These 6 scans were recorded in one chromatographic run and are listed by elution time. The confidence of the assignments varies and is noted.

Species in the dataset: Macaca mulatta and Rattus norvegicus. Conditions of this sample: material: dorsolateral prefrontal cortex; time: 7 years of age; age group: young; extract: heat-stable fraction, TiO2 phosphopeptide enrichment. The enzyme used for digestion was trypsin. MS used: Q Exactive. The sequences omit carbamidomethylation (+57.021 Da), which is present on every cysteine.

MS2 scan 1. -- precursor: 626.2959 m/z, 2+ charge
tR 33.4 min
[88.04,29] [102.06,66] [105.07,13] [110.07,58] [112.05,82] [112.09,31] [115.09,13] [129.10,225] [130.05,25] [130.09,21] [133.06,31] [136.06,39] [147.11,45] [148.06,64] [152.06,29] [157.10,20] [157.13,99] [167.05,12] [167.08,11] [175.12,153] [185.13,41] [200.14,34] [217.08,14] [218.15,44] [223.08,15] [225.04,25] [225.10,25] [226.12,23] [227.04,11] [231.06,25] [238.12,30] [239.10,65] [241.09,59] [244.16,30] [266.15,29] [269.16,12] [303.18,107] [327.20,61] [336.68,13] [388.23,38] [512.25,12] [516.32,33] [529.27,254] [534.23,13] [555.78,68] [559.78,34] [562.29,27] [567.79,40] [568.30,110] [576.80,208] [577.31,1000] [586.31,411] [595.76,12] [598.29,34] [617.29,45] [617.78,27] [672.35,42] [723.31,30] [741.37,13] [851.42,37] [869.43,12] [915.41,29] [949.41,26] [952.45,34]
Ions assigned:
102.06: imm(E)
112.09: imm(R-NH3)
157.13: a2
175.12: y1
185.13: b2
303.18: y3
529.27: y5
534.23: y10 2+
577.31: parent-H3PO4 2+
598.29: y6-H3PO4
617.78: parent-NH3 2+
723.31: b7
851.42: b9-H3PO4
949.41: b9
Best match: ALGSARS[Phospho]PEGAR (0.85); alternatively ALGS[Phospho]ARSPEGAR (0.05)
The site of the modification is ambiguous.
Residues the ladder does not order: A1-L2, G3-S7, P8-E9, G10-A11

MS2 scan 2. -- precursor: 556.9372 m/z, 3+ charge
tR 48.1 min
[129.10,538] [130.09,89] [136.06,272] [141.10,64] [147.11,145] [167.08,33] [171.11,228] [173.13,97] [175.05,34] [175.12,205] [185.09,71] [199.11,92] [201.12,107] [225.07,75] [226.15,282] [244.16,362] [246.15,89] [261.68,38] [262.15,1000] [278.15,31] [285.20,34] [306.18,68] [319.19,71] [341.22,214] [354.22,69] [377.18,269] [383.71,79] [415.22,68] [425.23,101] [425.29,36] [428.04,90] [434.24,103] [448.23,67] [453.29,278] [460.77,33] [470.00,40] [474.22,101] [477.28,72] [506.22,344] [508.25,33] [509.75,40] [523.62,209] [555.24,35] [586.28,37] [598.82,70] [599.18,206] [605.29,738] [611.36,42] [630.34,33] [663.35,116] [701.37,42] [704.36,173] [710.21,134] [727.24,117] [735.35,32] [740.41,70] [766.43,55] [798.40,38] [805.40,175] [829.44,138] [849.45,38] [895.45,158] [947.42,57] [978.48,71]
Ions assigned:
167.08: int PS-H2O
173.13: int TV-CO
175.12: y1
185.09: int PS
201.12: int TV
262.15: y2
285.20: b2
319.19: b6-H3PO4 2+
354.22: b3-H3PO4
377.18: y3
383.71: b7-H3PO4 2+
434.24: b8-H3PO4 2+
453.29: b4-H3PO4
474.22: b8-H2O 2+
506.22: y4
605.29: y5
704.36: y6
735.35: b6
766.43: b7-H3PO4
805.40: y7
Best match: RKS[Phospho]VPSETVVEDSR (0.90); alternatively RKSVPS[Phospho]ETVVEDSR (0.10)
The site of the modification is ambiguous.
Residues the ladder does not order: R1-K2, S3-S6

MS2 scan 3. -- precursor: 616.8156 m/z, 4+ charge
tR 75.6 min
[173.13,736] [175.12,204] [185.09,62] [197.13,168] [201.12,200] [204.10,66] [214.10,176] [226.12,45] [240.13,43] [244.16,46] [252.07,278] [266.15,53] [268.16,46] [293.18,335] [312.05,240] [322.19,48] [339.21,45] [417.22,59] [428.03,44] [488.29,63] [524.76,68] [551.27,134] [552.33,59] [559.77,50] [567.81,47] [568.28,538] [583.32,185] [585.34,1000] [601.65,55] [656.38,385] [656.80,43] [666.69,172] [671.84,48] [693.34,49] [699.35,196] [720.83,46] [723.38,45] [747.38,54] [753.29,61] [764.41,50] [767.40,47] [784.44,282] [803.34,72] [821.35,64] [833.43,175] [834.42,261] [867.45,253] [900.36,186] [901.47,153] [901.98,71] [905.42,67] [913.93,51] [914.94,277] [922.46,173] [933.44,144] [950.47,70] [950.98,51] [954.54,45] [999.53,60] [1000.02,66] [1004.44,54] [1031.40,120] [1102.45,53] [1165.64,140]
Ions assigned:
173.13: a2
175.12: y1
197.13: int PV
201.12: b2
226.12: int APG
266.15: int PAP
268.16: int APV
293.18: y5 2+
488.29: y4
583.32: y12 2+
585.34: y5
656.38: y6
699.35: y20 3+
784.44: y7
901.47: y18-H3PO4 2+
914.94: y17 2+
954.54: y9
999.53: y20-H3PO4 2+
1165.64: y12
Best match: SLPAPVAQRPDS[Phospho]PGGGLQAPGQKR (0.90)
Residues the ladder does not order: S1-L2, P3-A4, P5-A7, Q8-S12, P13-G15, G16-L17, G21-K23

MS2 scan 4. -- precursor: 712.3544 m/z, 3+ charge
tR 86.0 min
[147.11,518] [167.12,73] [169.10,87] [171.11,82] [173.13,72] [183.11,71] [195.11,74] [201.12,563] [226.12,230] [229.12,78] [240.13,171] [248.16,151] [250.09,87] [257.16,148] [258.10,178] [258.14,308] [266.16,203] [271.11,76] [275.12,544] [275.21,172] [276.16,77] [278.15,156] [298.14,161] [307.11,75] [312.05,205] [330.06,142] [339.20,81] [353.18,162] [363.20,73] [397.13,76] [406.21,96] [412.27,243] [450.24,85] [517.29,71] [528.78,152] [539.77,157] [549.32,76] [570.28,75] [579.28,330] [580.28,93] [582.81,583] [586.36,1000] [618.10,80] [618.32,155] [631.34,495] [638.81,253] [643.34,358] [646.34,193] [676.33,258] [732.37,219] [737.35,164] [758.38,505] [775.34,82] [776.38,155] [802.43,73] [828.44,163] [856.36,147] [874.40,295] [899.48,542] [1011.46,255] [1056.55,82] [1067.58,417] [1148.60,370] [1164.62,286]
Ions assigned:
147.11: y1
248.16: y2
339.20: int PQL
353.18: int GPPT
363.20: int PPPA
450.24: y8 2+
582.81: y11 2+
586.36: y5
631.34: y12 2+
776.38: b9-H3PO4
802.43: y7
856.36: b9-H2O
899.48: y8
1067.58: y10
1164.62: y11
Best match: GTS[Phospho]PVGPPTPPPAPTDPQLTK (0.60); alternatively GTSPVGPPT[Phospho]PPPAPTDPQLTK (0.15); alternatively GT[Phospho]SPVGPPTPPPAPTDPQLTK (0.10)
The site of the modification is ambiguous.

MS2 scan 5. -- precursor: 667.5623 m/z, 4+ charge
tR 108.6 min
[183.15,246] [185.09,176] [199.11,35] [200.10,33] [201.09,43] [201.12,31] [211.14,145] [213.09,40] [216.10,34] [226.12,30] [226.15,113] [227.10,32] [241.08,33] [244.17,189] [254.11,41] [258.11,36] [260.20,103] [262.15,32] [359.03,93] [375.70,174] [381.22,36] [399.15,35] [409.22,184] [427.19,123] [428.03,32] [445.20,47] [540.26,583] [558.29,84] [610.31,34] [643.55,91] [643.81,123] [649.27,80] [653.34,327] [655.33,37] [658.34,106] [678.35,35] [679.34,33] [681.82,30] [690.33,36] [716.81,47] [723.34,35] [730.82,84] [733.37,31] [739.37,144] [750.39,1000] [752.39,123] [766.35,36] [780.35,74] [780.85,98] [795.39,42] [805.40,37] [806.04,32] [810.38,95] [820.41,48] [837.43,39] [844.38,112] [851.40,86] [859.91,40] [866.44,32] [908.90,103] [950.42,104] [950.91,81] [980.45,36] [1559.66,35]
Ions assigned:
183.15: int PL-CO
199.11: int TP
200.10: int AQ
211.14: int PL
216.10: b3
226.15: int PK
227.10: int PE
258.11: int QE
262.15: y2
375.70: y6 2+
409.22: y3
427.19: b5-H2O
445.20: b5
540.26: y4
649.27: b12 2+
653.34: y5
681.82: b13-H3PO4 2+
723.34: int PPEHYV
730.82: b13 2+
733.37: y6-NH3
739.37: b8-H3PO4
750.39: y6
780.35: b14 2+
780.85: b14 2+ M+1
795.39: b15-H3PO4 2+
810.38: y13-NH3 2+
844.38: b15 2+
859.91: b16-H3PO4 2+
908.90: b16 2+
950.42: b17-H2O 2+
950.91: b17-NH3 2+
Best match: SGAQTPKS[Phospho]PPEHYVQETPLMFSR (0.90); alternatively SGAQT[Phospho]PKSPPEHYVQETPLMFSR (0.05)
The site of the modification is ambiguous.
Residues the ladder does not order: S1-A3, Q4-T5, P6-H12, S22-R23

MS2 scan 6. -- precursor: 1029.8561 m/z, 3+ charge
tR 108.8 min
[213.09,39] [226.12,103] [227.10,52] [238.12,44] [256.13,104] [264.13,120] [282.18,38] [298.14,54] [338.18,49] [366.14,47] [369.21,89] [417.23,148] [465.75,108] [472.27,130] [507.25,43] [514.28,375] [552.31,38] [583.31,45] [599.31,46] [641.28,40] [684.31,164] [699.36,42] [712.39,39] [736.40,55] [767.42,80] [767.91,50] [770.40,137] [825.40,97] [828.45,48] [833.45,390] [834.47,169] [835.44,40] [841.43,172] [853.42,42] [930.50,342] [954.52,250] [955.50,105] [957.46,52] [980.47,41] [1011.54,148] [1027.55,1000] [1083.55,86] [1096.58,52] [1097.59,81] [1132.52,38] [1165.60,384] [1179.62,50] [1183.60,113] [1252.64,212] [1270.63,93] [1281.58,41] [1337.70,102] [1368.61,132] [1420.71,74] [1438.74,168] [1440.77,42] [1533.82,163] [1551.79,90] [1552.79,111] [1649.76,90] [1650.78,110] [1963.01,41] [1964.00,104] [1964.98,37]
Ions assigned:
226.12: int GPA
238.12: int PAS-H2O
256.13: int PAS
282.18: int PAL
338.18: y2
369.21: int PALS
417.23: y7 2+
465.75: y8 2+
514.28: y9 2+
552.31: y4
699.36: b6
736.40: y6
770.40: b7
825.40: y15 2+
833.45: y7
841.43: b8
930.50: y8
954.52: b9
1011.54: b10
1027.55: y9
1096.58: y10-H3PO4
1179.62: b12
1183.60: y11-H3PO4
1270.63: y12-H3PO4
1281.58: y11
1337.70: b14
1368.61: y12
1438.74: b15
1551.79: y15-H3PO4
1552.79: y15-H3PO4 M+1
1649.76: y15
1650.78: y15 M+1
1963.01: b21-H3PO4
Best match: LEKEQAAALGPASATPALSSS[Phospho]PPPPSTLYR (0.90); alternatively LEKEQAAALGPASATPALSS[Phospho]SPPPPSTLYR (0.05)
The site of the modification is ambiguous.
Residues the ladder does not order: L1-A6, P11-A12, S13-A14, P16-L18, S20-S21, P25-S26, T27-L28, Y29-R30